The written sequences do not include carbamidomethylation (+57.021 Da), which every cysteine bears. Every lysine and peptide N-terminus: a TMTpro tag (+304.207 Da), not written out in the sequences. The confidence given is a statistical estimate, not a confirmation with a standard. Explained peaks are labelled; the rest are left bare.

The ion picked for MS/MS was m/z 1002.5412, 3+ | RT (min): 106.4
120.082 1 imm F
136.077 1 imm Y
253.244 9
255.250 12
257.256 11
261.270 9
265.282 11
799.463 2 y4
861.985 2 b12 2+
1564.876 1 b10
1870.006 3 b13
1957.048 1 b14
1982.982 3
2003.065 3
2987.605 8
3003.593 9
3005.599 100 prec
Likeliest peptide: KGETPPTGTSSAFSSYFNSK [0.90]
Formula: C116[13C]21H212N26[15N]6O42
Precursor mass error: +1.8 ppm
Intensity explained: 60%
Bonds covered: 5 of 19
Observed mass: 3004.602 Da

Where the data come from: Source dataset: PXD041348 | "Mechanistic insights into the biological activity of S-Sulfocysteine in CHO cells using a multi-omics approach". This one is from Cricetulus griseus. Recorded for this sample: run type: fraction series; strain: CHO-K1 GS; material: cells; extract: tryptic peptides, high pH reversed-phase fraction; fraction: fraction 4. Enzymatic digestion was performed using trypsin. Instrument: timsTOF Pro.